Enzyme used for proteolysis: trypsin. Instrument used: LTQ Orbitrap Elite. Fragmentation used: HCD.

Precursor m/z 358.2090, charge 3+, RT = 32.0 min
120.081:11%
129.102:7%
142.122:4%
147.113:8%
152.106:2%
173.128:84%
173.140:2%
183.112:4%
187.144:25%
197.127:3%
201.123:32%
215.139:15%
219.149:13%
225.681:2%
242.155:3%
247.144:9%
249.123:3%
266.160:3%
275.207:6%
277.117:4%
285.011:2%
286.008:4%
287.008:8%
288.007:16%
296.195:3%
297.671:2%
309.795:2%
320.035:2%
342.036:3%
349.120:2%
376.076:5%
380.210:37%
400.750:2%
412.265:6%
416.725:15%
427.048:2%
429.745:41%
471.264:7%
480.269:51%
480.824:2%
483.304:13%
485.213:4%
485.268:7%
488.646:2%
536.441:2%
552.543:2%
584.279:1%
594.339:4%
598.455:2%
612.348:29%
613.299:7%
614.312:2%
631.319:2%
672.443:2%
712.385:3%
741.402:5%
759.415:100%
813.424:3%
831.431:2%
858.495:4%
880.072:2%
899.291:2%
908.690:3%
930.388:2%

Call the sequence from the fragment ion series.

Charge 3+ and m/z 358.2090 put the neutral mass of the precursor at 1071.605 Da.

With water plus a proton (19.018) as the starting point, the y ladder from the C-terminus reads:
y1 147.113: +128.095 = K
y2 275.207: +128.094 = K
y3 412.265: +137.058 = H
y4 483.304: +71.039 = A
y5 612.348: +129.044 = E
y6 759.415: +147.067 = F
How far from the last y ion to MH+? 313.20 = unidentified residues

Together the steps give [313.20]FEAHKK, with each open stretch written as its mass.

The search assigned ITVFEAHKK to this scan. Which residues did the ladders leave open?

Gap 313.20 -> ITV (313.200)
The peptide's calculated mass is 1071.608 Da.

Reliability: secure
Labelled peaks:
120.081: imm(F)
129.102: y1-18
147.113: y1
173.128: internal TV-28
183.112: internal TV-18
187.144: a2
197.127: b2-18
201.123: internal TV
215.139: b2
219.149: internal VF-28
242.155: y4^2
247.144: internal VF
249.123: internal FE-28
266.160: internal HK
275.207: y2
277.117: internal FE
296.195: b3-18
297.671: y5-18^2
380.210: y6^2
412.265: y3
429.745: y7^2
471.264: y8-18^2
480.269: y8^2
483.304: y4
485.213: internal FEAH
594.339: y5-18
612.348: y5
741.402: y6-18
759.415: y6